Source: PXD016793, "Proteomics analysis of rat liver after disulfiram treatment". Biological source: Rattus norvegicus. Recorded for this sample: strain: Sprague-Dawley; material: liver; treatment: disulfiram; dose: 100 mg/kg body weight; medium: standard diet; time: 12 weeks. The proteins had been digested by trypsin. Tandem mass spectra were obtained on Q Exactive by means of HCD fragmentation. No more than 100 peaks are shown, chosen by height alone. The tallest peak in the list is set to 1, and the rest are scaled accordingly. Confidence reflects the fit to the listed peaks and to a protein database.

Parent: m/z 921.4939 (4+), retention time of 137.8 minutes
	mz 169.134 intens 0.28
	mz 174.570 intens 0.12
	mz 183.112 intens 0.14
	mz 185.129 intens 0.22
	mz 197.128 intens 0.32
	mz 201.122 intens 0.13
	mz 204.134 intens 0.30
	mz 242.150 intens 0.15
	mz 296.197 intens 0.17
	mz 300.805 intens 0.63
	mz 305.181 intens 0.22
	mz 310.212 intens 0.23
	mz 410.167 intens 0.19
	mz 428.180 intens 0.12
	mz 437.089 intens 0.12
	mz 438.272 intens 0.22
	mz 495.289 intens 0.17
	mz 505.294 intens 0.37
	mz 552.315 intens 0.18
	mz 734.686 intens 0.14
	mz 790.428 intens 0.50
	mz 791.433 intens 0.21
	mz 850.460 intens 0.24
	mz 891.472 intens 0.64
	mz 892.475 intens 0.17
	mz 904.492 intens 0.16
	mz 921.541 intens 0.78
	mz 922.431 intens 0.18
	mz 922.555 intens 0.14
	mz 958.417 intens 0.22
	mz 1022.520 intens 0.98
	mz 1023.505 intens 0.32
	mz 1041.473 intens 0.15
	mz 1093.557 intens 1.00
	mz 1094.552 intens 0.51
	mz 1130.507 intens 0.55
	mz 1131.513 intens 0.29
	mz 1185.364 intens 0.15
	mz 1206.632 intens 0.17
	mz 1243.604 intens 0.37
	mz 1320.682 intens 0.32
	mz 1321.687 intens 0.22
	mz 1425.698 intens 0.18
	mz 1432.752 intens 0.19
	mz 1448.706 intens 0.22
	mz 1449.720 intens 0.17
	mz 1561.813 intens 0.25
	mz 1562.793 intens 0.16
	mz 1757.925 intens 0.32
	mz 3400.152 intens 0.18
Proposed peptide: DGPSAGC(+57.02)TIVTALLSLALGQPVLQNLAMTGEVSLTGK
Probability correct: 90%
Theoretical neutral mass: 3681.9321 Da; Species: Rattus norvegicus; Observed mass: 3681.946 Da; Order not shown by the fragments: D1-A5, G6-V10, T11-A12, L14-Q20, P21-V22, L23-Q24, G30-V32, S33-L34, G36-K37
Peak labels:
internal PV-CO 169.134
internal AL 185.129
internal PV 197.128
y4-NH3^2+ 201.122
y2 204.134
internal LQ 242.150
y3 305.181
internal PVL 310.212
b5-H2O 410.167
b5 428.180
internal QPVL 438.272
y5 505.294
internal PVLQN 552.315
y8 790.428
y8 13C 791.433
y9 891.472
y9 13C 892.475
b10 958.417
y10 1022.520
b11-H2O 1041.473
y11 1093.557
y11 13C 1094.552
b12 1130.507
b12 13C 1131.513
y12 1206.632
b13 1243.604
y13 1320.682
y13 13C 1321.687
b15-H2O 1425.698
y15 1561.813
y17 1757.925